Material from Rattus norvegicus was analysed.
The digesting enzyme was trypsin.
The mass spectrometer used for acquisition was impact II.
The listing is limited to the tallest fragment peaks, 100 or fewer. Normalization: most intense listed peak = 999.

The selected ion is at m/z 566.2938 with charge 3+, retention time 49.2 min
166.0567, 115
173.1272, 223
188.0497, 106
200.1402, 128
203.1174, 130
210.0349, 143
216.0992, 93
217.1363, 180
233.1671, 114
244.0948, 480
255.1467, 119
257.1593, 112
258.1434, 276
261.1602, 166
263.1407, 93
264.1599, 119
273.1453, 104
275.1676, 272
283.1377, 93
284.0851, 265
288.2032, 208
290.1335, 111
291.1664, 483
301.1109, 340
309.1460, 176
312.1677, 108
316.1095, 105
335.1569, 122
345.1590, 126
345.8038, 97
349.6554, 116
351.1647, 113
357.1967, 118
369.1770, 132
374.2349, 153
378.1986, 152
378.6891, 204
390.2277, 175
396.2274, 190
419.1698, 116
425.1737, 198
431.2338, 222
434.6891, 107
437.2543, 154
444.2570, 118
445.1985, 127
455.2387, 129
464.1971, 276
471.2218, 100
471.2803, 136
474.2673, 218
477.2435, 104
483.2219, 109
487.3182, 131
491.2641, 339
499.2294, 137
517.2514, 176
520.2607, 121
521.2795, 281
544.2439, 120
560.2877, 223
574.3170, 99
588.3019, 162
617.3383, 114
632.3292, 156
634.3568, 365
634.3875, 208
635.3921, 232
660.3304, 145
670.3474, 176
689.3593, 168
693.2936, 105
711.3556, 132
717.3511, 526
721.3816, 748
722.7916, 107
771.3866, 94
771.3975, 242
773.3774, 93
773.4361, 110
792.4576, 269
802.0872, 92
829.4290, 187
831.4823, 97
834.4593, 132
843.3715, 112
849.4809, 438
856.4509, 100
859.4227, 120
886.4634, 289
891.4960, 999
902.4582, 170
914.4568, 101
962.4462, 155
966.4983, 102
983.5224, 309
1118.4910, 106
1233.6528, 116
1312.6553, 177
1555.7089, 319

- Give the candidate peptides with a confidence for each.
  - YGDKPVGMGGTFLVQK [99%]

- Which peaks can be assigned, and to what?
  717.35: b7, 849.48: y8, 258.14: y2-NH3, 275.17: y2, 792.46: y7, 560.29: precursor-H2O(3+), 634.39: y5, 689.36: a7, 962.45: b10, 374.23: y3, 660.33: b6, 487.32: y4, 544.24: b5-NH3, 1233.65: y12, 617.34: y12(2+), 257.16: y2-H2O, 831.48: y8-H2O

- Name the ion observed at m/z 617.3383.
  The peak at m/z 617.3383 is y12(2+): the last 12 residues (PVGMGGTFLVQK), charge 2+.

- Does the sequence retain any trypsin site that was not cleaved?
  No, none.